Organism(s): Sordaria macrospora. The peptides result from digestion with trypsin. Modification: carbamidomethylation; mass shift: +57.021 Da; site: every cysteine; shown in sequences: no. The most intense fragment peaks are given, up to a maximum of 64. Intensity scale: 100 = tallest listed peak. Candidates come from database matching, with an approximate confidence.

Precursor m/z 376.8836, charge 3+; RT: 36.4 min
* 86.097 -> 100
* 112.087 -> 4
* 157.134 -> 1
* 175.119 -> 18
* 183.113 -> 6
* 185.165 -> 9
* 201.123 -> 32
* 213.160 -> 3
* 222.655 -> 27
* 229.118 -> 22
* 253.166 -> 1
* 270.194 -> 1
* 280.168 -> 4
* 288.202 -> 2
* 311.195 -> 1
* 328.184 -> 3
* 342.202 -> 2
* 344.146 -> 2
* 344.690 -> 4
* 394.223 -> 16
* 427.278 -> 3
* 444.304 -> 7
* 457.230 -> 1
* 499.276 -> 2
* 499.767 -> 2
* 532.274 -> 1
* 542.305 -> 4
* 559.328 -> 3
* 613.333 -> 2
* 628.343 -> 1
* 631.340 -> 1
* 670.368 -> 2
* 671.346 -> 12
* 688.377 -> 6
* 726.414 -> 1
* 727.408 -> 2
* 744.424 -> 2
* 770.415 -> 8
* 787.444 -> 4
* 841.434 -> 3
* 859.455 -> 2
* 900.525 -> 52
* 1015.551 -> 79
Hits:
- IDIVEDIRR (99%)
Mods: none
Formula: C48H85N15O16
Theoretical neutral mass: 1127.6299 Da
Precursor error: -0.8 ppm
Intensity explained: 94%
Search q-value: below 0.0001
Species: Sordaria macrospora
Neutral mass: 1127.629 Da
Residues whose order the peaks leave open: I7-R8
Peaks accounted for:
86.097,immonium L/I
112.087,immonium R-NH3
175.119,y1
185.165,internal-IV-CO
201.123,a2
213.160,internal-IV
222.655,y3 2+
229.118,b2
270.194,internal-IR
280.168,y4 2+
328.184,internal-DIV
342.202,b3
344.146,internal-VED
344.690,y5 2+
394.223,y6 2+
427.278,y3-NH3
444.304,y3
457.230,internal-DIVE
499.276,y8-H2O 2+
499.767,y8-NH3 2+
542.305,y4-NH3
559.328,y4
670.368,y5-H2O
671.346,y5-NH3
688.377,y5
770.415,y6-NH3
787.444,y6
900.525,y7
1015.551,y8